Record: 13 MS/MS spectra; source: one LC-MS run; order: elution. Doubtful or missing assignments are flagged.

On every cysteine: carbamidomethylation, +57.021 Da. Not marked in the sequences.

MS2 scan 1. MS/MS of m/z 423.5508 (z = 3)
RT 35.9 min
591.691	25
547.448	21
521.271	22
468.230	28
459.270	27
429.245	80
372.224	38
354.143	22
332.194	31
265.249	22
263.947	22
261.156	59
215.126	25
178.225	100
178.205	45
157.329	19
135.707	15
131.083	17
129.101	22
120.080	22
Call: DTHPK(gg)FPAGGK (confidence 90%)
Modified residues: a diglycine remnant of ubiquitin on K5; Error: -0.3 ppm; Stretches of unproven order: D1-H3, P4-F6, G9-K11
Annotation:
591.691	25 "unassigned"
547.448	21 "unassigned"
521.271	22 "unassigned"
468.230	28 "unassigned"
459.270	27 "unassigned"
429.245	80 "y5"
372.224	38 "unassigned"
354.143	22 "b3"
332.194	31 "y4"
265.249	22 "unassigned"
263.947	22 "unassigned"
261.156	59 "y3"
215.126	25 "y5²⁺"
178.225	100 "unassigned"
178.205	45 "unassigned"
157.329	19 "unassigned"
135.707	15 "unassigned"
131.083	17 "y3²⁺"
129.101	22 "y1-H2O"
120.080	22 "immonium F"

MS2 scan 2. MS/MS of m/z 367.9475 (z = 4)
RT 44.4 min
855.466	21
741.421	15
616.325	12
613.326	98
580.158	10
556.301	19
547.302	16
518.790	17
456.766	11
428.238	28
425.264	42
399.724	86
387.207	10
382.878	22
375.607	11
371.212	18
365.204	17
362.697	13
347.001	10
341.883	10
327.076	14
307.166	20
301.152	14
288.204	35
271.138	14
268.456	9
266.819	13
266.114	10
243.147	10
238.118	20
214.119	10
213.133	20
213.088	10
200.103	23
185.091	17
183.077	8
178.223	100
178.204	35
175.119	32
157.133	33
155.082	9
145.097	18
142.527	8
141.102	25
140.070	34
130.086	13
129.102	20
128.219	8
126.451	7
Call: ETAQAIK(gg)GMHIR (confidence 99%)
Modified residues: a diglycine remnant of ubiquitin on K7; Error: -0.5 ppm; Stretches of unproven order: E1-I6
Annotation:
855.466	21 "y6"
741.421	15 "unassigned"
616.325	12 "unassigned"
613.326	98 "y5"
580.158	10 "unassigned"
556.301	19 "y4"
547.302	16 "unassigned"
518.790	17 "unassigned"
456.766	11 "unassigned"
428.238	28 "y6²⁺"
425.264	42 "y3"
399.724	86 "unassigned"
387.207	10 "unassigned"
382.878	22 "unassigned"
375.607	11 "unassigned"
371.212	18 "unassigned"
365.204	17 "unassigned"
362.697	13 "unassigned"
347.001	10 "unassigned"
341.883	10 "unassigned"
327.076	14 "unassigned"
307.166	20 "y5²⁺"
301.152	14 "internal TAQ"
288.204	35 "y2"
271.138	14 "internal AQA"
268.456	9 "unassigned"
266.819	13 "unassigned"
266.114	10 "unassigned"
243.147	10 "unassigned"
238.118	20 "unassigned"
214.119	10 "unassigned"
213.133	20 "y3²⁺"
213.088	10 "b2-H2O"
200.103	23 "unassigned"
185.091	17 "unassigned"
183.077	8 "unassigned"
178.223	100 "unassigned"
178.204	35 "unassigned"
175.119	32 "y1"
157.133	33 "unassigned"
155.082	9 "unassigned"
145.097	18 "unassigned"
142.527	8 "unassigned"
141.102	25 "unassigned"
140.070	34 "unassigned"
130.086	13 "unassigned"
129.102	20 "unassigned"
128.219	8 "unassigned"
126.451	7 "unassigned"

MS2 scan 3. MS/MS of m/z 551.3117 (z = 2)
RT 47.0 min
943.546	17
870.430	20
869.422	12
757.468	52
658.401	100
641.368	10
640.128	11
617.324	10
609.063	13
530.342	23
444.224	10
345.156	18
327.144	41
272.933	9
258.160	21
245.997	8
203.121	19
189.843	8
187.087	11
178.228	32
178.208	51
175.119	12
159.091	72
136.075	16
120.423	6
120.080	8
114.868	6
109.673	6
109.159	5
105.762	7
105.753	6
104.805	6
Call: GTWVQLK(gg)R (confidence 99%)
Modified residues: a diglycine remnant of ubiquitin on K7; Error: -0.2 ppm; Stretches of unproven order: G1-T2, L6-K7
Annotation:
943.546	17 "y6"
870.430	20 "unassigned"
869.422	12 "unassigned"
757.468	52 "y5"
658.401	100 "y4"
641.368	10 "y4-NH3"
640.128	11 "unassigned"
617.324	10 "unassigned"
609.063	13 "unassigned"
530.342	23 "y3"
444.224	10 "b4"
345.156	18 "b3"
327.144	41 "b3-H2O"
272.933	9 "unassigned"
258.160	21 "unassigned"
245.997	8 "unassigned"
203.121	19 "unassigned"
189.843	8 "unassigned"
187.087	11 "unassigned"
178.228	32 "unassigned"
178.208	51 "unassigned"
175.119	12 "y1"
159.091	72 "immonium W"
136.075	16 "unassigned"
120.423	6 "unassigned"
120.080	8 "unassigned"
114.868	6 "unassigned"
109.673	6 "unassigned"
109.159	5 "unassigned"
105.762	7 "unassigned"
105.753	6 "unassigned"
104.805	6 "unassigned"

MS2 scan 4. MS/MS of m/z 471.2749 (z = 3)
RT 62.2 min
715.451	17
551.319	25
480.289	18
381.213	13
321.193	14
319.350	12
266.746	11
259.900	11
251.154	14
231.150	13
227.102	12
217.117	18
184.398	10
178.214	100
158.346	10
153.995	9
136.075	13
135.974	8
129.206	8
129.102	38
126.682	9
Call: KFPVFK(gg)AVSFK (confidence 75%); or K(gg)FPVFKAVSFK (confidence 15%)
Annotation (first sequence):
715.451	17 "unassigned"
551.319	25 "y5"
480.289	18 "y4"
381.213	13 "y3"
321.193	14 "unassigned"
319.350	12 "unassigned"
266.746	11 "unassigned"
259.900	11 "unassigned"
251.154	14 "unassigned"
231.150	13 "unassigned"
227.102	12 "unassigned"
217.117	18 "unassigned"
184.398	10 "unassigned"
178.214	100 "unassigned"
158.346	10 "unassigned"
153.995	9 "unassigned"
136.075	13 "unassigned"
135.974	8 "unassigned"
129.206	8 "unassigned"
129.102	38 "y1-H2O"
126.682	9 "unassigned"

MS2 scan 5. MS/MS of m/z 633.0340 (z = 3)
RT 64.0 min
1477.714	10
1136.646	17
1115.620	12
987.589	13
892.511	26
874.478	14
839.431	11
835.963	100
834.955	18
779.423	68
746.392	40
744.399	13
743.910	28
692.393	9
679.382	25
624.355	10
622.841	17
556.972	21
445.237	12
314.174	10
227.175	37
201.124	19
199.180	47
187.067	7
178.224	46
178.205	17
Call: ILLAELEQLKGQGK(gg)SR (confidence 98%)
Modified residues: a diglycine remnant of ubiquitin on K14; Error: +0.5 ppm; Stretches of unproven order: G11-R16
Annotation:
1477.714	10 "unassigned"
1136.646	17 "unassigned"
1115.620	12 "y9"
987.589	13 "y8"
892.511	26 "y15²⁺"
874.478	14 "y7"
839.431	11 "unassigned"
835.963	100 "y14²⁺"
834.955	18 "unassigned"
779.423	68 "y13²⁺"
746.392	40 "y6"
744.399	13 "unassigned"
743.910	28 "y12²⁺"
692.393	9 "unassigned"
679.382	25 "y11²⁺"
624.355	10 "unassigned"
622.841	17 "y10²⁺"
556.972	21 "unassigned"
445.237	12 "unassigned"
314.174	10 "internal LAE"
227.175	37 "b2"
201.124	19 "unassigned"
199.180	47 "a2"
187.067	7 "unassigned"
178.224	46 "unassigned"
178.205	17 "unassigned"

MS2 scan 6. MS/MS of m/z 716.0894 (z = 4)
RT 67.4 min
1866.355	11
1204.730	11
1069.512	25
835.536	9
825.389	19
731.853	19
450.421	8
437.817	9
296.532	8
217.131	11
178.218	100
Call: TQEK(gg)AHPEVAEAGIGCPFAGVGCSFK (confidence 60%); or another sequence or form (confidence 40%)
Annotation:
1866.355	11 "unassigned"
1204.730	11 "unassigned"
1069.512	25 "y10"
835.536	9 "unassigned"
825.389	19 "y8"
731.853	19 "b13²⁺"
450.421	8 "unassigned"
437.817	9 "unassigned"
296.532	8 "unassigned"
217.131	11 "unassigned"
178.218	100 "unassigned"

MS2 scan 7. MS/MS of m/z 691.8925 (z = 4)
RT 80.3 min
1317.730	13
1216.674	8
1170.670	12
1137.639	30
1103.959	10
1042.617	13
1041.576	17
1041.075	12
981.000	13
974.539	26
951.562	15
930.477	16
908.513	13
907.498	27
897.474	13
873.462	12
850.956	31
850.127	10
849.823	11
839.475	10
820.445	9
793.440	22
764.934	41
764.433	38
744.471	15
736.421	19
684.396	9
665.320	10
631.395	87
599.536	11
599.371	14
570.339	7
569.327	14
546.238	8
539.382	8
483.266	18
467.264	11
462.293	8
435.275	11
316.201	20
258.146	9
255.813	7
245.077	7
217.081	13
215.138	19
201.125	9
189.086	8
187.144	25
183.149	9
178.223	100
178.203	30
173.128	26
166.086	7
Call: SLQK(gg)IGPILDNSTLQSEVKPILEK (confidence 90%)
Modified residues: a diglycine remnant of ubiquitin on K4; Error: +1.0 ppm; Stretches of unproven order: S1-L2, Q3-I5, G6-I8, S12-L14, S16-K19, P20-K24
Annotation:
1317.730	13 "unassigned"
1216.674	8 "unassigned"
1170.670	12 "y10"
1137.639	30 "unassigned"
1103.959	10 "unassigned"
1042.617	13 "y9"
1041.576	17 "y19²⁺ M+1"
1041.075	12 "y19²⁺"
981.000	13 "unassigned"
974.539	26 "unassigned"
951.562	15 "b8"
930.477	16 "unassigned"
908.513	13 "unassigned"
907.498	27 "y16²⁺"
897.474	13 "unassigned"
873.462	12 "unassigned"
850.956	31 "y15²⁺"
850.127	10 "unassigned"
849.823	11 "unassigned"
839.475	10 "unassigned"
820.445	9 "unassigned"
793.440	22 "y14²⁺"
764.934	41 "unassigned"
764.433	38 "unassigned"
744.471	15 "unassigned"
736.421	19 "y13²⁺"
684.396	9 "unassigned"
665.320	10 "unassigned"
631.395	87 "unassigned"
599.536	11 "unassigned"
599.371	14 "y5"
570.339	7 "unassigned"
569.327	14 "unassigned"
546.238	8 "unassigned"
539.382	8 "unassigned"
483.266	18 "unassigned"
467.264	11 "unassigned"
462.293	8 "unassigned"
435.275	11 "unassigned"
316.201	20 "unassigned"
258.146	9 "y2-H2O"
255.813	7 "unassigned"
245.077	7 "unassigned"
217.081	13 "unassigned"
215.138	19 "unassigned"
201.125	9 "b2"
189.086	8 "unassigned"
187.144	25 "unassigned"
183.149	9 "unassigned"
178.223	100 "unassigned"
178.203	30 "unassigned"
173.128	26 "a2"
166.086	7 "unassigned"

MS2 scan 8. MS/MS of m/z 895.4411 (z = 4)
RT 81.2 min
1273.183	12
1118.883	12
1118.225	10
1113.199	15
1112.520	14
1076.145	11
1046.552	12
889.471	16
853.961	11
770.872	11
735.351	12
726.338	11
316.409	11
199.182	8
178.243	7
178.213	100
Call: ILQEYVEHQVDDAMMANAAQKFPFNTPK(gg)TK (confidence 50%); or ILQEYVEHQVDDAMMANAAQKFPFNTPKTK(gg) (confidence 5%); or another sequence or form (confidence 45%)
Annotation (first sequence):
1273.183	12 "unassigned"
1118.883	12 "unassigned"
1118.225	10 "unassigned"
1113.199	15 "unassigned"
1112.520	14 "unassigned"
1076.145	11 "unassigned"
1046.552	12 "y8"
889.471	16 "unassigned"
853.961	11 "unassigned"
770.872	11 "b13²⁺"
735.351	12 "b12²⁺"
726.338	11 "b12-H2O²⁺"
316.409	11 "unassigned"
199.182	8 "a2"
178.243	7 "unassigned"
178.213	100 "unassigned"

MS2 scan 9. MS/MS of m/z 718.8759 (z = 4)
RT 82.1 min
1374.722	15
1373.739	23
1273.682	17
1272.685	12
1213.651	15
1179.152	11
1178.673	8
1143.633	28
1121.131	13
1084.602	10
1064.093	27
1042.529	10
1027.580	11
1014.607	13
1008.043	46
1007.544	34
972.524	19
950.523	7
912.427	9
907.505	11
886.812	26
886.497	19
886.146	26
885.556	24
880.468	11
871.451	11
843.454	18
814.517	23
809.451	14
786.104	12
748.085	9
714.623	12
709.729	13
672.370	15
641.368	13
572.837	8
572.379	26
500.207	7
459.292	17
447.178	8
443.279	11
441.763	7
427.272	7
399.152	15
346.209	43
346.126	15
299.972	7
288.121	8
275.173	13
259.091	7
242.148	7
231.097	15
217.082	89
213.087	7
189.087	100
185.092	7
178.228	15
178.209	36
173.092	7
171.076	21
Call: SEETADLLAEKAQITEEEAK(gg)LLAQK (confidence 99%)
Modified residues: a diglycine remnant of ubiquitin on K20; Error: +1.1 ppm; Stretches of unproven order: S1-E2, A5-L7, A9-E10, A12-I14, Q24-K25
Annotation:
1374.722	15 "unassigned"
1373.739	23 "y11"
1273.682	17 "y10 M+1"
1272.685	12 "y10"
1213.651	15 "y21²⁺"
1179.152	11 "unassigned"
1178.673	8 "unassigned"
1143.633	28 "y9"
1121.131	13 "unassigned"
1084.602	10 "unassigned"
1064.093	27 "y18²⁺"
1042.529	10 "unassigned"
1027.580	11 "unassigned"
1014.607	13 "y8"
1008.043	46 "y17²⁺ M+1"
1007.544	34 "y17²⁺"
972.524	19 "unassigned"
950.523	7 "unassigned"
912.427	9 "b9-H2O"
907.505	11 "y15²⁺"
886.812	26 "unassigned"
886.497	19 "unassigned"
886.146	26 "y23³⁺"
885.556	24 "y7"
880.468	11 "unassigned"
871.451	11 "unassigned"
843.454	18 "y14²⁺"
814.517	23 "y6"
809.451	14 "y21³⁺"
786.104	12 "unassigned"
748.085	9 "unassigned"
714.623	12 "parent-NH3⁴⁺"
709.729	13 "y18³⁺"
672.370	15 "unassigned"
641.368	13 "unassigned"
572.837	8 "unassigned"
572.379	26 "y5"
500.207	7 "b5-H2O"
459.292	17 "y4"
447.178	8 "b4"
443.279	11 "y7²⁺"
441.763	7 "unassigned"
427.272	7 "unassigned"
399.152	15 "unassigned"
346.209	43 "y3"
346.126	15 "b3"
299.972	7 "unassigned"
288.121	8 "internal TAD"
275.173	13 "y2"
259.091	7 "internal EE"
242.148	7 "unassigned"
231.097	15 "internal ET"
217.082	89 "b2"
213.087	7 "internal ET-H2O"
189.087	100 "a2"
185.092	7 "unassigned"
178.228	15 "unassigned"
178.209	36 "unassigned"
173.092	7 "internal TA"
171.076	21 "unassigned"

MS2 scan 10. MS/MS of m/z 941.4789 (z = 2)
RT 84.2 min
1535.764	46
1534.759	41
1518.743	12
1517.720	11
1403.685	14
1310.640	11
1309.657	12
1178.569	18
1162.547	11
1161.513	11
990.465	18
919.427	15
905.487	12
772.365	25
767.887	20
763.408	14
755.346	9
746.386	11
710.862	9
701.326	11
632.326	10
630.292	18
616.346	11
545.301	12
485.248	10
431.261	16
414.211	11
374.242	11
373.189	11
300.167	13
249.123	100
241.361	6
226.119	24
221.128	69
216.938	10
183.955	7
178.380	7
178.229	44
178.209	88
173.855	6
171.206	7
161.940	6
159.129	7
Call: TFVPQFQEAAFANGK(gg)L (confidence 99%)
Modified residues: a diglycine remnant of ubiquitin on K15; Error: +0.6 ppm; Stretches of unproven order: T1-F2, P4-Q5, F6-E8, K15-L16
Annotation:
1535.764	46 "y13 M+1"
1534.759	41 "y13"
1518.743	12 "unassigned"
1517.720	11 "y13-NH3"
1403.685	14 "unassigned"
1310.640	11 "unassigned"
1309.657	12 "y11"
1178.569	18 "unassigned"
1162.547	11 "unassigned"
1161.513	11 "unassigned"
990.465	18 "unassigned"
919.427	15 "unassigned"
905.487	12 "y8"
772.365	25 "unassigned"
767.887	20 "y13²⁺"
763.408	14 "y6"
755.346	9 "unassigned"
746.386	11 "y6-NH3"
710.862	9 "unassigned"
701.326	11 "internal PQFQEA"
632.326	10 "unassigned"
630.292	18 "internal PQFQE"
616.346	11 "y5"
545.301	12 "y4"
485.248	10 "internal ANGK(gg)"
431.261	16 "y3"
414.211	11 "internal NGK(gg)"
374.242	11 "y2"
373.189	11 "internal PQF"
300.167	13 "internal GK(gg)"
249.123	100 "b2"
241.361	6 "unassigned"
226.119	24 "internal PQ"
221.128	69 "a2"
216.938	10 "unassigned"
183.955	7 "unassigned"
178.380	7 "unassigned"
178.229	44 "unassigned"
178.209	88 "unassigned"
173.855	6 "unassigned"
171.206	7 "unassigned"
161.940	6 "unassigned"
159.129	7 "unassigned"

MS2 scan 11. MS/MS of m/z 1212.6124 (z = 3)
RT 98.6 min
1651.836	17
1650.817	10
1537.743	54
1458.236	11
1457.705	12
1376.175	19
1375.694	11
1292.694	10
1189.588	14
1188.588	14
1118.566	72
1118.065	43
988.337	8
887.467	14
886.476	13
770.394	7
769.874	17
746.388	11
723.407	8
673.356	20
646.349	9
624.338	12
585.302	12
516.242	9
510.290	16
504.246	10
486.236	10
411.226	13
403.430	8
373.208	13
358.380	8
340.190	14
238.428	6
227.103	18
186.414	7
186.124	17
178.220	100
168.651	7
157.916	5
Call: NVPEIAVYPAFEAPPQYVLPTYEMAVK(gg)MPEK (confidence 90%)
Modified residues: a diglycine remnant of ubiquitin on K27; Error: +1.7 ppm; Stretches of unproven order: N1-A6, P9-A13, P14-V18, P20-V26, P29-K31
Annotation:
1651.836	17 "unassigned"
1650.817	10 "y13"
1537.743	54 "y12"
1458.236	11 "unassigned"
1457.705	12 "unassigned"
1376.175	19 "unassigned"
1375.694	11 "y23²⁺"
1292.694	10 "unassigned"
1189.588	14 "unassigned"
1188.588	14 "unassigned"
1118.566	72 "y18²⁺ M+1"
1118.065	43 "y18²⁺"
988.337	8 "unassigned"
887.467	14 "unassigned"
886.476	13 "b8"
770.394	7 "unassigned"
769.874	17 "unassigned"
746.388	11 "y5"
723.407	8 "b7"
673.356	20 "internal PEIAVY"
646.349	9 "unassigned"
624.338	12 "b6"
585.302	12 "internal PPQYV"
516.242	9 "unassigned"
510.290	16 "internal PEIAV"
504.246	10 "y4"
486.236	10 "y4-H2O"
411.226	13 "internal PEIA"
403.430	8 "unassigned"
373.208	13 "y3"
358.380	8 "unassigned"
340.190	14 "internal PEI"
238.428	6 "unassigned"
227.103	18 "unassigned"
186.414	7 "unassigned"
186.124	17 "a2"
178.220	100 "unassigned"
168.651	7 "unassigned"
157.916	5 "unassigned"

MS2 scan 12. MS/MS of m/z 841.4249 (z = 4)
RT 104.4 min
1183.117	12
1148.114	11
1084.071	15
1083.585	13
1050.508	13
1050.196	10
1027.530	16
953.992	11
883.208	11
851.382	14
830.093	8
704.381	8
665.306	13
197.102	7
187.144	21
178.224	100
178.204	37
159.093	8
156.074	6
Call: TISQLVHAFQTTEAQHLFLQAFWQTM(ox)NR (confidence 60%); or another sequence or form (confidence 40%)
Annotation:
1183.117	12 "b21²⁺"
1148.114	11 "unassigned"
1084.071	15 "unassigned"
1083.585	13 "b19²⁺"
1050.508	13 "unassigned"
1050.196	10 "y26³⁺"
1027.530	16 "unassigned"
953.992	11 "y15²⁺"
883.208	11 "unassigned"
851.382	14 "y6"
830.093	8 "unassigned"
704.381	8 "unassigned"
665.306	13 "y5"
197.102	7 "unassigned"
187.144	21 "a2"
178.224	100 "unassigned"
178.204	37 "unassigned"
159.093	8 "immonium W"
156.074	6 "unassigned"

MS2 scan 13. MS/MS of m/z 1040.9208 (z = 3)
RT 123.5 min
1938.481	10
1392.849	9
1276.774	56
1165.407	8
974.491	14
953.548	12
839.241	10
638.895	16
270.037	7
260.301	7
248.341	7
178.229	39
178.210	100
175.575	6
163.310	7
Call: NPSGLTQYIPVLVDSFLPLLK(gg)SPLAAPR (confidence 60%); or another sequence or form (confidence 40%)
Annotation:
1938.481	10 "unassigned"
1392.849	9 "unassigned"
1276.774	56 "y11"
1165.407	8 "unassigned"
974.491	14 "b9"
953.548	12 "y8"
839.241	10 "unassigned"
638.895	16 "y11²⁺"
270.037	7 "unassigned"
260.301	7 "unassigned"
248.341	7 "unassigned"
178.229	39 "unassigned"
178.210	100 "unassigned"
175.575	6 "unassigned"
163.310	7 "unassigned"

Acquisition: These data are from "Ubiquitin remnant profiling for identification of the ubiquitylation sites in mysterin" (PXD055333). organism=Homo sapiens. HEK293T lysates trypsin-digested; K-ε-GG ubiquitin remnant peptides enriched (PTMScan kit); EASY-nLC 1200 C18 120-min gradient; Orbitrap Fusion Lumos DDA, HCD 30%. Sample conditions: strain: HEK293T; material: cells; genotype: mysterin RING finger and RZ finger mutant (H4014N/H4509A) overexpression; extract: K-ε-GG ubiquitin remnant peptide enrichment. Proteolytic enzyme: trypsin. Measured on Orbitrap Fusion Lumos (HCD).